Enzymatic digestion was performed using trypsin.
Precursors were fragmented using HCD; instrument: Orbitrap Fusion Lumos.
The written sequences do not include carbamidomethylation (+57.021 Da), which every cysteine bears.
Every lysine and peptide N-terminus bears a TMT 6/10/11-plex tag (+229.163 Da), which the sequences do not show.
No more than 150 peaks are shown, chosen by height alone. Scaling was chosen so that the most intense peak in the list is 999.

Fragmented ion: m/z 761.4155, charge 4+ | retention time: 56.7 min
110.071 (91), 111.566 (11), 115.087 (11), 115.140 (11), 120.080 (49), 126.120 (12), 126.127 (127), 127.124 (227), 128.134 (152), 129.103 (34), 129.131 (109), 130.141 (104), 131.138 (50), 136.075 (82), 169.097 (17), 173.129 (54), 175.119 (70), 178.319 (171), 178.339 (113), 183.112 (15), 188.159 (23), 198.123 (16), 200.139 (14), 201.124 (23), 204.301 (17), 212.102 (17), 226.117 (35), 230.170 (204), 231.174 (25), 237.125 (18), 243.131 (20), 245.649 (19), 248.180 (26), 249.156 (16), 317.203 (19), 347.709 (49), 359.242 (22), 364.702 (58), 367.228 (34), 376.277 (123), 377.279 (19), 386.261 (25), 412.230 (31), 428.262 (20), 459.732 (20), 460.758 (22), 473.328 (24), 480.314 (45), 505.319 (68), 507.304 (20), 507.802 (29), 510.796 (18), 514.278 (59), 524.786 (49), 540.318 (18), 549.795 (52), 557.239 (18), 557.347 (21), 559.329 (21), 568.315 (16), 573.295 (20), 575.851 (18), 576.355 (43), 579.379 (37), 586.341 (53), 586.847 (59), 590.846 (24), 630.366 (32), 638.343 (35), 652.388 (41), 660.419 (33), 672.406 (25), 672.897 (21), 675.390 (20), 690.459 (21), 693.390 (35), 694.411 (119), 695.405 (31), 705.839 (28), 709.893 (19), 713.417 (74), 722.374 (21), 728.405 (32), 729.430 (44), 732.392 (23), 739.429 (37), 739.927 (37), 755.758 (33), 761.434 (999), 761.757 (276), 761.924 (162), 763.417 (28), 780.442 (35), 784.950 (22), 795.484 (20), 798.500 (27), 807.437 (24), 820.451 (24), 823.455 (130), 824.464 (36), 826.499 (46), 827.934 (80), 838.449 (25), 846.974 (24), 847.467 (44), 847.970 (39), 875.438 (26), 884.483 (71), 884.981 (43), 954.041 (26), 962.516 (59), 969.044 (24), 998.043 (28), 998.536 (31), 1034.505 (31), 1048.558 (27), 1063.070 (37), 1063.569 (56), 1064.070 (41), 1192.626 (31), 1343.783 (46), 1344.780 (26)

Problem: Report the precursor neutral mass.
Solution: First m/z − 1.00728, then × 4: 3041.633 Da.

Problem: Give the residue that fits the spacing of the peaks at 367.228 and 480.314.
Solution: The separation is 113.086, consistent with leucine or isoleucine (L/I) at residue mass 113.084.

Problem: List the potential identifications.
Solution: HLVDEPQNLIKQNCDQFEK
Confidence: 0.99
Other possibilities: -

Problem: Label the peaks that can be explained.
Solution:
110.07	imm(H)
120.08	imm(F)
126.12	reporter ion
126.13	reporter ion
127.12	reporter ion
128.13	reporter ion
129.13	reporter ion
130.14	reporter ion
131.14	reporter ion
230.17	whole tag
231.17	whole tag 13C
347.71	b4++
367.23	b1
376.28	y1
377.28	y1 13C
412.23	b5++
460.76	b6++
480.31	b2
505.32	y2
524.79	b7++
573.30	b8-NH3++
579.38	b3
638.34	b9++
652.39	y3
694.41	b4
763.42	y4-NH3
780.44	y4
823.46	b5
824.46	b5 13C
827.93	y9++
884.48	y10++
884.98	y10++ 13C
998.04	y12++
998.54	y12++ 13C
1048.56	b7

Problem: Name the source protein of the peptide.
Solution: Albumin (ALB, P02769, Bos taurus), residues 402 to 420.

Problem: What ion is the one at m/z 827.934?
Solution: m/z 827.934 = y9++; the last 9 residues (KQNCDQFEK), charge 2+.

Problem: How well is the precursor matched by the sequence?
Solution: m/z calculated: 761.4126. Resulting error: +3.8 ppm.

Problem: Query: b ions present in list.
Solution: b1, b2, b3, b4, b5, b6, b7 and b9.